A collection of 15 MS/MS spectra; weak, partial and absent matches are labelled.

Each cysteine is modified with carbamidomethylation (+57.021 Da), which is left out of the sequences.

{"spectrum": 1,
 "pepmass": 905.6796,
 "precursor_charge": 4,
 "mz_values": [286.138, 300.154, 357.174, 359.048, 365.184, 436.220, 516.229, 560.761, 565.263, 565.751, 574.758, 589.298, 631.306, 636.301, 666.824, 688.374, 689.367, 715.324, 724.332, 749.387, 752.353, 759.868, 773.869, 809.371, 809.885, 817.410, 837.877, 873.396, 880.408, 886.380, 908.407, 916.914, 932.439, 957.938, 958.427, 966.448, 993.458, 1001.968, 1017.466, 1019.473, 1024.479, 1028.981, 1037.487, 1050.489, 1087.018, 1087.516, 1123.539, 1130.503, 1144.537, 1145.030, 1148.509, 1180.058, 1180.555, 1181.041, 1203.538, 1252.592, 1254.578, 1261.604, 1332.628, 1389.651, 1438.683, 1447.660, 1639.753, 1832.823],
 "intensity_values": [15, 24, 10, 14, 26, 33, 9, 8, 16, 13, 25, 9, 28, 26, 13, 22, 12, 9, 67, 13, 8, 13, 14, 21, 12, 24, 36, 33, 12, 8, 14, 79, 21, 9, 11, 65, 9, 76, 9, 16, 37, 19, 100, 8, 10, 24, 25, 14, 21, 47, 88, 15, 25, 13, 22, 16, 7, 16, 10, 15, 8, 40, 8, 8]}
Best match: LMSKEVEDSELADVAAVSAGNNHEVGSMIAEAMSK
Reliability: very strong, 99%
Could also be: none
Assignments:
m/z 365.18: y(3)
m/z 436.22: y(4)
m/z 565.26: y(5)
m/z 636.30: y(6)
m/z 749.39: y(7)
m/z 1024.48: y(10)
m/z 1123.54: y(11)
m/z 1252.59: y(12)
m/z 1389.65: y(13)
m/z 752.35: y(14)++
m/z 809.37: y(15)++
m/z 837.88: y(16)++
m/z 873.40: y(17)++
m/z 1832.82: y(18)
m/z 916.91: y(18)++
m/z 966.45: y(19)++
m/z 1037.49: y(21)++
m/z 1087.02: y(22)++
m/z 1144.54: y(23)++
m/z 1180.06: y(24)++
m/z 589.30: b(5)
m/z 688.37: b(6)
m/z 817.41: b(7)
m/z 932.44: b(8)
m/z 1019.47: b(9)
m/z 1148.51: b(10)
m/z 574.76: b(10)++
m/z 1261.60: b(11)
m/z 631.31: b(11)++
m/z 1332.63: b(12)
m/z 666.82: b(12)++
m/z 1447.66: b(13)
m/z 724.33: b(13)++
m/z 773.87: b(14)++
m/z 1001.97: b(20)++
m/z 908.41: y(18)-NH3++
m/z 957.94: y(19)-NH3++
m/z 1028.98: y(21)-NH3++
m/z 1130.50: b(10)-H2O
m/z 565.75: b(10)-H2O++
m/z 715.32: b(13)-H2O++
m/z 993.46: b(20)-NH3++
m/z 1050.49: b(21)-NH3++
m/z 286.14: ADV internal
m/z 300.15: LAD internal
m/z 357.17: ADVA internal
m/z 1087.52: y(22)++ isotope
m/z 1145.03: y(23)++ isotope
m/z 1180.56: y(24)++ isotope

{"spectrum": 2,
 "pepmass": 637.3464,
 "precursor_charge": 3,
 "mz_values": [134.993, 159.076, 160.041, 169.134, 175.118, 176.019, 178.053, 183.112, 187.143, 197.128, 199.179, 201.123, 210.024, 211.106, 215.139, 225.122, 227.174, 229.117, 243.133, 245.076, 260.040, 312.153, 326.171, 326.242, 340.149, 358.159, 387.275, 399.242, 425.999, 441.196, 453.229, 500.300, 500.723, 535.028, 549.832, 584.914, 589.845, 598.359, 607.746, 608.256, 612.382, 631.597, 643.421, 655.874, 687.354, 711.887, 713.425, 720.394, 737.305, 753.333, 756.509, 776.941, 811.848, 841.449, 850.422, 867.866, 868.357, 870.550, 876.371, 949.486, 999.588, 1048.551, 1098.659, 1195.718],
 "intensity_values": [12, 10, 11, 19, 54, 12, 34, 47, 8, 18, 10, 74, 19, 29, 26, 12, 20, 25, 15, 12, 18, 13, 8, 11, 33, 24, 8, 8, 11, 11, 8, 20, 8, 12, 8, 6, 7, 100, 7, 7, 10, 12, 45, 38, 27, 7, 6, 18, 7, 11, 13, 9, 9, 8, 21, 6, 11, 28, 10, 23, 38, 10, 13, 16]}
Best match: EVELEDPVENIGAKLVR
Reliability: very strong, 99%
Could also be: none
Assignments:
m/z 175.12: y(1)
m/z 387.28: y(3)
m/z 643.42: y(6)
m/z 756.51: y(7)
m/z 870.55: y(8)
m/z 999.59: y(9)
m/z 500.30: y(9)++
m/z 1098.66: y(10)
m/z 549.83: y(10)++
m/z 1195.72: y(11)
m/z 598.36: y(11)++
m/z 655.87: y(12)++
m/z 720.39: y(13)++
m/z 776.94: y(14)++
m/z 841.45: y(15)++
m/z 229.12: b(2)
m/z 358.16: b(3)
m/z 589.85: y(11)-NH3++
m/z 711.89: y(13)-NH3++
m/z 211.11: b(2)-H2O
m/z 340.15: b(3)-H2O
m/z 453.23: b(4)-H2O
m/z 201.12: a(2)
m/z 169.13: PV-CO internal
m/z 197.13: PV internal
m/z 215.14: EL-CO internal
m/z 225.12: EL-H2O internal
m/z 243.13: EL internal
m/z 245.08: ED internal
m/z 312.15: DPV internal
m/z 326.17: PVE internal
m/z 441.20: EDPV internal

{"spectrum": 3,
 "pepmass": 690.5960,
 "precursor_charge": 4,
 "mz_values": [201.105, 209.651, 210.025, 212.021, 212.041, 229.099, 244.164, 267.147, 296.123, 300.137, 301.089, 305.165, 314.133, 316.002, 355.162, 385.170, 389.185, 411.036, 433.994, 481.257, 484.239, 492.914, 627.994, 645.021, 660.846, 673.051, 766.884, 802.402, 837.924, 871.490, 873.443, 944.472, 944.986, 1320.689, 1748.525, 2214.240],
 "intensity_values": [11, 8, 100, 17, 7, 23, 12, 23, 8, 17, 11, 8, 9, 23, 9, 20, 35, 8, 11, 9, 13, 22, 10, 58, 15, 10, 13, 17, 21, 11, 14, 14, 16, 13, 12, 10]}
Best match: KAVEIHHGWYVPDAAAAAPSEAVPMAA
Reliability: strong, 90%
Could also be: none
Assignments:
m/z 389.19: y(4)
m/z 1320.69: b(11)
m/z 660.85: b(11)++
m/z 766.88: b(13)++
m/z 802.40: b(14)++
m/z 837.92: b(15)++
m/z 873.44: b(16)++
m/z 944.47: b(18)++
m/z 296.12: PSE-H2O internal
m/z 300.14: PMA internal
m/z 314.13: PSE internal
m/z 355.16: PDAA internal
m/z 385.17: APSE internal
m/z 484.24: PSEAV internal

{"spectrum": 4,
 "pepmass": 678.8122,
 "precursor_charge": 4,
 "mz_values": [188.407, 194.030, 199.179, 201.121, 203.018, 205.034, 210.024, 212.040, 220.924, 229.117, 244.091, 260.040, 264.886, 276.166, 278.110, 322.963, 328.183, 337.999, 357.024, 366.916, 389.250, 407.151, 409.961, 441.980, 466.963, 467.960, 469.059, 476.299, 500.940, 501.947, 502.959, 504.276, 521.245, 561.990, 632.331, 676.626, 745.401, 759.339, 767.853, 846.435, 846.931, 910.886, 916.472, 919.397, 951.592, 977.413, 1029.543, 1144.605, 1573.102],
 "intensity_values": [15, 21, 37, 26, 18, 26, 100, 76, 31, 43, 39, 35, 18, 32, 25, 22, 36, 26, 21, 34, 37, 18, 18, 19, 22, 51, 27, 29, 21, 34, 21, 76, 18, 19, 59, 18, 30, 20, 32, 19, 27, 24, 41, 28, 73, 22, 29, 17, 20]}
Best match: QTDGDRWRGLAYDTSDDQQDITR
Reliability: strong, 90%
Could also be: none
Assignments:
m/z 276.17: y(2)
m/z 389.25: y(3)
m/z 504.28: y(4)
m/z 632.33: y(5)
m/z 767.85: b(13)++
m/z 919.40: b(16)++
m/z 759.34: b(13)-NH3++
m/z 910.89: b(16)-NH3++

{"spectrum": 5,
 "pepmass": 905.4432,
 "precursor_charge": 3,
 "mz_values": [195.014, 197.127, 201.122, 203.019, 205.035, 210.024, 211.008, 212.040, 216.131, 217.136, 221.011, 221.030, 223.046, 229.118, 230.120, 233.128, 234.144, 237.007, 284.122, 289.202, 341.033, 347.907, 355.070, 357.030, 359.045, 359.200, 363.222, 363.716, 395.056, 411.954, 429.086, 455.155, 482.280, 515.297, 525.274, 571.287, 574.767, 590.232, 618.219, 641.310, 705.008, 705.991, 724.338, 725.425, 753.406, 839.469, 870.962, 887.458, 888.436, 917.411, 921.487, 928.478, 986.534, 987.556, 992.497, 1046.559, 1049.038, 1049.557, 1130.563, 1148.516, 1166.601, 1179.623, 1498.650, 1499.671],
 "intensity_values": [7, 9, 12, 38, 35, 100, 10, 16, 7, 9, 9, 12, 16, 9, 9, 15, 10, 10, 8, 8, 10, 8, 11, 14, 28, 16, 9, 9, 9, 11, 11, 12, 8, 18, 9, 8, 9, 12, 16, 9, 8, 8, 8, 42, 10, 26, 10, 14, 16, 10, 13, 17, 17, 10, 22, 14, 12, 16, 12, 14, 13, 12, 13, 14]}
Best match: [Gln->pyro-Glu]-QDMPYLQDGRPVDMVFNPLGVPSR
Reliability: strong, 90%
Could also be: none
Assignments:
m/z 359.20: y(3)
m/z 515.30: y(5)
m/z 725.43: y(7)
m/z 363.22: y(7)++
m/z 839.47: y(8)
m/z 986.53: y(9)
m/z 870.96: y(16)++
m/z 928.48: y(17)++
m/z 992.50: y(18)++
m/z 1049.04: y(19)++
m/z 1130.56: y(20)++
m/z 455.16: b(4)
m/z 618.22: b(5)
m/z 1498.65: b(13)

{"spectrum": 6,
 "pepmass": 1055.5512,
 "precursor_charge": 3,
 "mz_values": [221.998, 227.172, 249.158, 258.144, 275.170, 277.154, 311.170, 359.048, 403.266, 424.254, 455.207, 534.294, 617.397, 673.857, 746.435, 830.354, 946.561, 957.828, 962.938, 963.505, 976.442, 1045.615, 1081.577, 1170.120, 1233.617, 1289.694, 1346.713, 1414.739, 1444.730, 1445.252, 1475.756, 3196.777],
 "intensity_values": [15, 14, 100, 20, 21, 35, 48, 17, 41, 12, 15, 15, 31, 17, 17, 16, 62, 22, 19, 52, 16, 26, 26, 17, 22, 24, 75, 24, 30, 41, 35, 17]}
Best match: YLPVNIKDIETAGFQEGDEVSLETLKQK
Reliability: strong, 90%
Could also be: none
Assignments:
m/z 275.17: y(2)
m/z 403.27: y(3)
m/z 617.40: y(5)
m/z 746.44: y(6)
m/z 946.56: y(8)
m/z 1045.62: y(9)
m/z 1289.69: y(11)
m/z 1346.71: y(12)
m/z 673.86: y(12)++
m/z 1475.76: y(13)
m/z 1444.73: y(26)++
m/z 963.51: y(26)+++
m/z 277.15: b(2)
m/z 1414.74: b(13)
m/z 258.14: y(2)-NH3
m/z 249.16: a(2)
m/z 311.17: PVN internal
m/z 424.25: LPVN internal

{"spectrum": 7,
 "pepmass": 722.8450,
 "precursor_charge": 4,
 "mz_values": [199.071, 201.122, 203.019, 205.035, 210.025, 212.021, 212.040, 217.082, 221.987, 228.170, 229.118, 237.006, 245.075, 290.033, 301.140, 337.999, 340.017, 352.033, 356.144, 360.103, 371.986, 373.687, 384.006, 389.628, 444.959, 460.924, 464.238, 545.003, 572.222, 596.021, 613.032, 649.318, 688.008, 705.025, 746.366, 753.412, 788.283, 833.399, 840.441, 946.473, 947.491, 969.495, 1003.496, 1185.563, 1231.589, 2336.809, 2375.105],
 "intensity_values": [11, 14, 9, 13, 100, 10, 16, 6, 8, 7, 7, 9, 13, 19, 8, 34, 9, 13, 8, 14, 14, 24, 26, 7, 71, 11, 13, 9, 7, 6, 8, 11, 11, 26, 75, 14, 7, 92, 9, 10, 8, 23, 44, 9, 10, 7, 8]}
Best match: GIVKPEESETDEDDLDLGISPNATSEK
Reliability: strong, 90%
Could also be: none
Assignments:
m/z 464.24: y(4)
m/z 649.32: y(6)
m/z 746.37: y(7)
m/z 373.69: y(7)++
m/z 833.40: y(8)
m/z 946.47: y(9)
m/z 1003.50: y(10)
m/z 753.41: b(7)
m/z 840.44: b(8)
m/z 969.50: b(9)
m/z 1185.56: b(11)
m/z 356.14: PEE internal
m/z 360.10: DED internal
m/z 572.22: PEESE internal

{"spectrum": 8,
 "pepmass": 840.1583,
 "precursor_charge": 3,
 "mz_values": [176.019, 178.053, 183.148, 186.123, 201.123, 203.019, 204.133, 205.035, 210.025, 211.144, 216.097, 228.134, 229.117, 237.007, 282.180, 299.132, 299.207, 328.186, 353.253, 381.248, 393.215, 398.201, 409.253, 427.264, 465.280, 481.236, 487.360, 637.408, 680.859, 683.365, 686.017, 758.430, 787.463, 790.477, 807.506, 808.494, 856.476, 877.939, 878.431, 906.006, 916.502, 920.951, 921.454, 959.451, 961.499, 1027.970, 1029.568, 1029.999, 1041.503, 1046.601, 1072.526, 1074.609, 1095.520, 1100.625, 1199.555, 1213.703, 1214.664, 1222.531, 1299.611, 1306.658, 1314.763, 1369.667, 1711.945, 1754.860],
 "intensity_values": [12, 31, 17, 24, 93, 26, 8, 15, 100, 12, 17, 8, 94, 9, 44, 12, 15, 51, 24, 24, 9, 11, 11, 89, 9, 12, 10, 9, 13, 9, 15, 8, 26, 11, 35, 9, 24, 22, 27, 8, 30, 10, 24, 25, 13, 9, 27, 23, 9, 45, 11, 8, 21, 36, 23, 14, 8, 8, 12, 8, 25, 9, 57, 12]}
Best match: IGKQPIAVPSNVTIALEGQDLKVK
Reliability: strong, 90%
Could also be: none
Assignments:
m/z 487.36: y(4)
m/z 787.46: y(7)
m/z 916.50: y(8)
m/z 1100.63: y(10)
m/z 1213.70: y(11)
m/z 1314.76: y(12)
m/z 1711.95: y(16)
m/z 856.48: y(16)++
m/z 906.01: y(17)++
m/z 1046.60: y(20)++
m/z 299.21: b(3)
m/z 427.26: b(4)
m/z 637.41: b(6)
m/z 807.51: b(8)
m/z 282.18: b(3)-NH3
m/z 409.25: b(4)-H2O
m/z 790.48: b(8)-NH3
m/z 299.13: PSN internal
m/z 381.25: PIAV internal
m/z 398.20: VPSN internal

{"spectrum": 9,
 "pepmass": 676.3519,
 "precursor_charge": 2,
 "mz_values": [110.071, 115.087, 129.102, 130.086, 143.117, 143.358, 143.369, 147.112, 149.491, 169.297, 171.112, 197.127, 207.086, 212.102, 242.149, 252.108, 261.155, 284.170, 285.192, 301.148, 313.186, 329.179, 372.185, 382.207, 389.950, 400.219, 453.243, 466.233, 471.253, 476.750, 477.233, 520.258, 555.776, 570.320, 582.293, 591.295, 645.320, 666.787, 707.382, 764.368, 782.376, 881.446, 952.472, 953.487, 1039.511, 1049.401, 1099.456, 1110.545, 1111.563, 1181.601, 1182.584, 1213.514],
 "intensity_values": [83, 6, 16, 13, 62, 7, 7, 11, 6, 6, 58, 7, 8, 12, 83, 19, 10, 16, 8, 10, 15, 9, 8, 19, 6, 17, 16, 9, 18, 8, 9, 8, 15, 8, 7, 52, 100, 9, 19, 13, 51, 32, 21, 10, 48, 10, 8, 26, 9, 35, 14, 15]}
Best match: AVAASAVHPASEGGK
Reliability: very strong, 99%
Could also be: none
Assignments:
m/z 147.11: y(1)
m/z 261.16: y(3)
m/z 477.23: y(5)
m/z 645.32: y(7)
m/z 782.38: y(8)
m/z 881.45: y(9)
m/z 952.47: y(10)
m/z 476.75: y(10)++
m/z 1039.51: y(11)
m/z 520.26: y(11)++
m/z 1110.55: y(12)
m/z 555.78: y(12)++
m/z 1181.60: y(13)
m/z 591.30: y(13)++
m/z 171.11: b(2)
m/z 242.15: b(3)
m/z 313.19: b(4)
m/z 400.22: b(5)
m/z 471.25: b(6)
m/z 570.32: b(7)
m/z 707.38: b(8)
m/z 129.10: y(1)-H2O
m/z 130.09: y(1)-NH3
m/z 372.19: y(4)-H2O
m/z 764.37: y(8)-H2O
m/z 582.29: y(13)-H2O++
m/z 382.21: b(5)-H2O
m/z 453.24: b(6)-H2O
m/z 143.12: a(2)
m/z 285.19: a(4)
m/z 301.15: AASA internal
m/z 329.18: VAAS internal
m/z 110.07: Imm-H

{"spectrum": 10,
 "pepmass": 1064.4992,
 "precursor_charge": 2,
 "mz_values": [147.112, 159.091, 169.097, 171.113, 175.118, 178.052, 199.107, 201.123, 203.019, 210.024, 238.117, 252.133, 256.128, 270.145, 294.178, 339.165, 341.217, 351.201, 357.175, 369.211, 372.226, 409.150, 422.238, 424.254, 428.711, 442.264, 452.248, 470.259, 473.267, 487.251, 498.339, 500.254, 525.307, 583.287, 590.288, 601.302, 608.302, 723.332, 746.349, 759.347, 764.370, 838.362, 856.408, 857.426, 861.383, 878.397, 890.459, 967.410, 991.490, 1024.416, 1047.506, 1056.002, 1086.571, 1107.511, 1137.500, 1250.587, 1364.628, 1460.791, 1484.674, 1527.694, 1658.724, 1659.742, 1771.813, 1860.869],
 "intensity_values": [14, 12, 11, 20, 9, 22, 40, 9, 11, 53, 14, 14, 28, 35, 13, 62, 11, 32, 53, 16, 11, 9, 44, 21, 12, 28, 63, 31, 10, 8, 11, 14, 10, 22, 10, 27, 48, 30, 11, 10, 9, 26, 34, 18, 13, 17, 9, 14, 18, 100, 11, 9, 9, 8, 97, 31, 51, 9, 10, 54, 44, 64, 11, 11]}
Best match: TPASIMYNILGEDDGEAGFK
Reliability: very strong, 99%
Could also be: none
Assignments:
m/z 147.11: y(1)
m/z 294.18: y(2)
m/z 351.20: y(3)
m/z 422.24: y(4)
m/z 608.30: y(6)
m/z 723.33: y(7)
m/z 838.36: y(8)
m/z 1024.42: y(10)
m/z 1137.50: y(11)
m/z 1250.59: y(12)
m/z 1364.63: y(13)
m/z 1527.69: y(14)
m/z 1658.72: y(15)
m/z 1771.81: y(16)
m/z 199.11: b(2)
m/z 270.15: b(3)
m/z 357.18: b(4)
m/z 470.26: b(5)
m/z 601.30: b(6)
m/z 764.37: b(7)
m/z 878.40: b(8)
m/z 991.49: b(9)
m/z 590.29: y(6)-H2O
m/z 252.13: b(3)-H2O
m/z 339.17: b(4)-H2O
m/z 452.25: b(5)-H2O
m/z 583.29: b(6)-H2O
m/z 746.35: b(7)-H2O
m/z 861.38: b(8)-NH3
m/z 1086.57: b(10)-H2O
m/z 171.11: a(2)
m/z 442.26: a(5)
m/z 169.10: PA internal
m/z 201.12: SI internal
m/z 238.12: PAS-H2O internal
m/z 256.13: PAS internal
m/z 341.22: NIL internal
m/z 369.21: PASI internal
m/z 409.15: MYN internal
m/z 500.25: PASIM internal

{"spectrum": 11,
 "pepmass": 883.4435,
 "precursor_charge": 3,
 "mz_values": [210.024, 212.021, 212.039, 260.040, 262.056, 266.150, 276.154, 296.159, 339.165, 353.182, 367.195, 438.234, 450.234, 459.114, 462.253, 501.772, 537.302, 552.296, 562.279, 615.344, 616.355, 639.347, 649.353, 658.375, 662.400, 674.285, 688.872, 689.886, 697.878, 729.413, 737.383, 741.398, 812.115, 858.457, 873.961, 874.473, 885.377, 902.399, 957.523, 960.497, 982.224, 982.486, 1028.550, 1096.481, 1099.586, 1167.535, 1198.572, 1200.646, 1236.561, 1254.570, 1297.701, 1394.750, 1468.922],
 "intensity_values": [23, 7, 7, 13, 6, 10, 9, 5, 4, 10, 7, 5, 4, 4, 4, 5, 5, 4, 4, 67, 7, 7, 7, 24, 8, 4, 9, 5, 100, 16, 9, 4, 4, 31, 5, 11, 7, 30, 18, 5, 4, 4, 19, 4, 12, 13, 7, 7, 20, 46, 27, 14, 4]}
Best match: ASGGGGGGDSKAPPASPPTAAVEAPVSVEK
Reliability: strong, 90%
Could also be: none
Assignments:
m/z 276.15: y(2)
m/z 462.25: y(4)
m/z 658.38: y(6)
m/z 729.41: y(7)
m/z 858.46: y(8)
m/z 957.52: y(9)
m/z 1028.55: y(10)
m/z 1099.59: y(11)
m/z 1200.65: y(12)
m/z 1297.70: y(13)
m/z 649.35: y(13)++
m/z 1394.75: y(14)
m/z 697.88: y(14)++
m/z 741.40: y(15)++
m/z 873.96: y(18)++
m/z 902.40: b(12)
m/z 1167.54: b(15)
m/z 1254.57: b(16)
m/z 688.87: y(14)-H2O++
m/z 885.38: b(12)-NH3
m/z 1236.56: b(16)-H2O
m/z 266.15: APP internal
m/z 296.16: PPT internal
m/z 353.18: PPAS internal
m/z 367.20: PPTA internal
m/z 438.23: PPTAA internal
m/z 450.23: PPASP internal
m/z 537.30: PPTAAV internal

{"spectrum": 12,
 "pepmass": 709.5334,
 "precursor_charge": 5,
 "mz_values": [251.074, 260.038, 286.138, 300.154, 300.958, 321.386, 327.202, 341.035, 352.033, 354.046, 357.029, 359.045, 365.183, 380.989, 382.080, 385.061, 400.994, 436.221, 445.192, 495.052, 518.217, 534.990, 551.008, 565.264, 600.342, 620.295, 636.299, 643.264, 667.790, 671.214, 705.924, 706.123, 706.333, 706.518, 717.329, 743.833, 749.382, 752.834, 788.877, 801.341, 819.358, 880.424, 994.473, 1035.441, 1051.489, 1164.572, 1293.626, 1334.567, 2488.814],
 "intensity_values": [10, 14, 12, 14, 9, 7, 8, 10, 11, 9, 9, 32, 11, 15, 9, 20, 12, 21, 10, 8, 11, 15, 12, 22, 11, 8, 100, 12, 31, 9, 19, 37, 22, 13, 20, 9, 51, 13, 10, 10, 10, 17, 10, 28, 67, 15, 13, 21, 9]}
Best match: MSKEVEDSELADVAAVSAGNNYEVGNMIAEAMAK
Reliability: weak, 60%
Could also be: none
Assignments:
m/z 620.30: y(6)
m/z 819.36: b(7)
m/z 1035.44: b(9)
m/z 518.22: b(9)++
m/z 1334.57: b(12)
m/z 667.79: b(12)++
m/z 717.33: b(13)++
m/z 752.83: b(14)++
m/z 801.34: b(7)-H2O
m/z 445.19: b(8)-NH3++
m/z 743.83: b(14)-H2O++
m/z 705.92: precursor-H2O^5
m/z 706.12: precursor-NH3^5
m/z 286.14: ADV internal
m/z 300.15: LAD internal

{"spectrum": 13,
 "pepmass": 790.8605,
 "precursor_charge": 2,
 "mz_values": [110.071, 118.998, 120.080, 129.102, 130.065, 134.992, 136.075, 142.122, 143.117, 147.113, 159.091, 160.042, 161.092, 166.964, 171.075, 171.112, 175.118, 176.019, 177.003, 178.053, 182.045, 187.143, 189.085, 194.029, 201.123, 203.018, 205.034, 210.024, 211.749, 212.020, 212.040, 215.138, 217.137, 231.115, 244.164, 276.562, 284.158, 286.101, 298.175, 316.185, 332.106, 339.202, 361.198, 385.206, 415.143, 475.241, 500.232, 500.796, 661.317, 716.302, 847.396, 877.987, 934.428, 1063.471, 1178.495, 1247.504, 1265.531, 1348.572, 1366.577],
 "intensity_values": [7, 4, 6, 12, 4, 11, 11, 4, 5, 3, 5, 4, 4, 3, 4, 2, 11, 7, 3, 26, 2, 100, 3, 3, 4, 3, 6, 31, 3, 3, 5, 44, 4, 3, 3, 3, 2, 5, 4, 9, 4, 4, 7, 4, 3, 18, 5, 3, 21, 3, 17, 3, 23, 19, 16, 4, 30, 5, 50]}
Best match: TLTSDESWWNWR
Reliability: very strong, 99%
Could also be: none
Assignments:
m/z 175.12: y(1)
m/z 361.20: y(2)
m/z 475.24: y(3)
m/z 661.32: y(4)
m/z 847.40: y(5)
m/z 934.43: y(6)
m/z 1063.47: y(7)
m/z 1178.50: y(8)
m/z 1265.53: y(9)
m/z 1366.58: y(10)
m/z 215.14: b(2)
m/z 316.19: b(3)
m/z 1348.57: y(10)-H2O
m/z 298.18: b(3)-H2O
m/z 385.21: b(4)-H2O
m/z 500.23: b(5)-H2O
m/z 716.30: b(7)-H2O
m/z 187.14: a(2)
m/z 161.09: TS-CO internal
m/z 171.08: TS-H2O internal
m/z 189.09: TS internal
m/z 332.11: SDE internal
m/z 159.09: Imm-W

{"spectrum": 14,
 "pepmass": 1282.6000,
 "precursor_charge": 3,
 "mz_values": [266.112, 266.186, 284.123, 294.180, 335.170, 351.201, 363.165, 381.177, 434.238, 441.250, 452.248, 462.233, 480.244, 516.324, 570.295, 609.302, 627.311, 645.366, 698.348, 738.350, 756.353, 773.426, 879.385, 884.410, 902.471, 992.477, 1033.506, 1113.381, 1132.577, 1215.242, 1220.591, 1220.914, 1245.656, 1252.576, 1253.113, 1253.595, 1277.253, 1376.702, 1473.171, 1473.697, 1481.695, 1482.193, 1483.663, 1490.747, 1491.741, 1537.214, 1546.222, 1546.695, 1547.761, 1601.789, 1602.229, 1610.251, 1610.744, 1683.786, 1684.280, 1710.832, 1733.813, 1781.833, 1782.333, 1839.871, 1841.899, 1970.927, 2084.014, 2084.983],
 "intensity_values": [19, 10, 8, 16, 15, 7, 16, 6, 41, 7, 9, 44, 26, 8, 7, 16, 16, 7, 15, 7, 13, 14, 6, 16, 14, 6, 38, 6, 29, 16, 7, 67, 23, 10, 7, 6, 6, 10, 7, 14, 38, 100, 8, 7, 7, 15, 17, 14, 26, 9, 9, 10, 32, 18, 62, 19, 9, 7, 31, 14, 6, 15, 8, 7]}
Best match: EGPPVFEQPEMTYEKLMEYGNMLVMEQENVKR
Reliability: very strong, 99%
Could also be: none
Assignments:
m/z 516.32: y(4)
m/z 645.37: y(5)
m/z 773.43: y(6)
m/z 902.47: y(7)
m/z 1033.51: y(8)
m/z 1132.58: y(9)
m/z 1245.66: y(10)
m/z 1376.70: y(11)
m/z 1490.75: y(12)
m/z 1547.76: y(13)
m/z 1710.83: y(14)
m/z 1839.87: y(15)
m/z 1970.93: y(16)
m/z 2084.01: y(17)
m/z 1481.70: y(24)++
m/z 1610.25: y(26)++
m/z 1683.79: y(27)++
m/z 1781.83: y(29)++
m/z 284.12: b(3)
m/z 381.18: b(4)
m/z 480.24: b(5)
m/z 627.31: b(6)
m/z 756.35: b(7)
m/z 884.41: b(8)
m/z 1537.21: b(26)++
m/z 1473.70: y(12)-NH3
m/z 1473.17: y(24)-NH3++
m/z 266.11: b(3)-H2O
m/z 363.17: b(4)-H2O
m/z 462.23: b(5)-H2O
m/z 609.30: b(6)-H2O
m/z 738.35: b(7)-H2O
m/z 452.25: a(5)
m/z 294.18: PPV internal
m/z 351.20: GPPV internal
m/z 441.25: PPVF internal
m/z 570.30: PPVFE internal
m/z 698.35: PPVFEQ internal
m/z 1482.19: y(24)++ isotope
m/z 1491.74: y(12) isotope
m/z 1610.74: y(26)++ isotope
m/z 1684.28: y(27)++ isotope

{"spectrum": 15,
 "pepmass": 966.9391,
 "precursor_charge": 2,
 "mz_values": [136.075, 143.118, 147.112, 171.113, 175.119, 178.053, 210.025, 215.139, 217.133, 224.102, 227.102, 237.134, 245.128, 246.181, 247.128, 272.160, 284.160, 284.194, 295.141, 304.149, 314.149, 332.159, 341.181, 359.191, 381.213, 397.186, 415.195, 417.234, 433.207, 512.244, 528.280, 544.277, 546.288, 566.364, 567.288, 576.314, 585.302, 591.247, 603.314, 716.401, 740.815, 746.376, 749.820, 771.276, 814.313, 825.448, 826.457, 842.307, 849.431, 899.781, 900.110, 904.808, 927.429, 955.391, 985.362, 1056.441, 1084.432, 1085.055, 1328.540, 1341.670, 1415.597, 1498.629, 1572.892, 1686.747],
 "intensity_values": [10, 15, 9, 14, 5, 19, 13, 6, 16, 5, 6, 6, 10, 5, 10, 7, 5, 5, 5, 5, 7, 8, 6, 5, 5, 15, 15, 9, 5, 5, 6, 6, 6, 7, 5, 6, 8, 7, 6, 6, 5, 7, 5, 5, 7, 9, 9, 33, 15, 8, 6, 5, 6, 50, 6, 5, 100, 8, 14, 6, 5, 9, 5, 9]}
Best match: VHDDCSGAIEPFSTLGID
Reliability: very strong, 99%
Could also be: none
Assignments:
m/z 247.13: y(2)
m/z 304.15: y(3)
m/z 417.23: y(4)
m/z 849.43: y(8)
m/z 237.13: b(2)
m/z 771.28: b(7)
m/z 842.31: b(8)
m/z 955.39: b(9)
m/z 1084.43: b(10)
m/z 591.25: b(11)++
m/z 1415.60: b(13)
m/z 1686.75: b(16)
m/z 1498.63: b(14)-H2O
m/z 749.82: b(14)-H2O++
m/z 814.31: a(8)
m/z 1056.44: a(10)
m/z 143.12: LG-CO internal
m/z 171.11: LG internal
m/z 215.14: TL internal
m/z 217.13: PF-CO internal
m/z 227.10: EP internal
m/z 245.13: PF internal
m/z 272.16: TLG internal
m/z 284.19: LGI internal
m/z 314.15: PFS-H2O internal
m/z 332.16: PFS internal
m/z 359.19: STLG internal
m/z 433.21: PFST internal
m/z 546.29: PFSTL internal
m/z 603.31: PFSTLG internal

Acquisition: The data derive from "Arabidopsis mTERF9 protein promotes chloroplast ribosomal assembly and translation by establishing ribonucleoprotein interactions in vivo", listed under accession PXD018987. The sample was taken from Arabidopsis thaliana. The digest was prepared with trypsin. The instrument in this experiment was Q Exactive.